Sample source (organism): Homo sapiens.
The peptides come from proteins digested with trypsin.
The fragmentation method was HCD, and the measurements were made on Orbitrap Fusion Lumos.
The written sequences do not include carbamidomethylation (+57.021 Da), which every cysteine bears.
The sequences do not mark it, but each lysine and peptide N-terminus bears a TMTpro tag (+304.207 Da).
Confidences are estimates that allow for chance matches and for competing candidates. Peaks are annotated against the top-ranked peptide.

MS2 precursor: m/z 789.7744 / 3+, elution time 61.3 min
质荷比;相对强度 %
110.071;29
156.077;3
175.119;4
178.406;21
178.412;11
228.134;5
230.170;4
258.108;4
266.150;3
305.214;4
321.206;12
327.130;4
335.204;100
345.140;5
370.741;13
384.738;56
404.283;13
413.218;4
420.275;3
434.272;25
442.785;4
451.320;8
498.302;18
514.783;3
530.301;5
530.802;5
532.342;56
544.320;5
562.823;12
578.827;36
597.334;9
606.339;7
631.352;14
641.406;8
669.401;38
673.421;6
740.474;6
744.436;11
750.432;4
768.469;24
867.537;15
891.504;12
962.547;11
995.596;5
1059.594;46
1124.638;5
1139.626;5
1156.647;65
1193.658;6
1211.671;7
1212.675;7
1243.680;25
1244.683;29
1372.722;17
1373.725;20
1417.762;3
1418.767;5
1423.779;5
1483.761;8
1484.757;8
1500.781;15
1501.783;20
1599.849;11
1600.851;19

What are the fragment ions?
{"335.204": "b(3) 2+", "1156.647": "y(11)", "532.342": "b(2)", "384.738": "b(4) 2+", "1059.594": "y(10)", "669.401": "b(3)", "578.827": "y(11) 2+", "1244.683": "y(12) 13C", "110.071": "imm(H)", "1243.680": "y(12)", "434.272": "b(5) 2+", "768.469": "b(4)", "1373.725": "y(13) 13C", "1501.783": "y(14) 13C", "1600.851": "y(15) 13C", "498.302": "b(6) 2+", "1372.722": "y(13)", "867.537": "b(5)", "1500.781": "y(14)", "631.352": "y(6)", "404.283": "b(1)", "891.504": "y(8)", "562.823": "b(7) 2+", "1599.849": "y(15)", "962.547": "y(9)", "744.436": "y(7)", "597.334": "b(8)-H2O 2+", "1484.757": "y(14)-NH3 13C", "1483.761": "y(14)-NH3", "641.406": "a(3)", "1212.675": "b(8) 13C", "1211.671": "b(8)", "606.339": "b(8) 2+", "1193.658": "b(8)-H2O", "740.474": "a(4)", "995.596": "b(6)", "544.320": "y(5)", "1124.638": "b(7)", "228.134": "internal VQ", "530.802": "y(10) 2+ 13C", "530.301": "y(10) 2+", "1139.626": "y(11)-NH3", "345.140": "internal QES", "175.119": "y(1)", "327.130": "internal QES-H2O", "305.214": "intact tag", "258.108": "internal QE", "413.218": "internal PPAF", "266.150": "internal PPA"}

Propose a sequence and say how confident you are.
VQHVVQESPPAFLSGLAQR [very strong, 99%]

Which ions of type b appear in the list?
b1, b2, b3, b4, b5, b6, b7 and b8.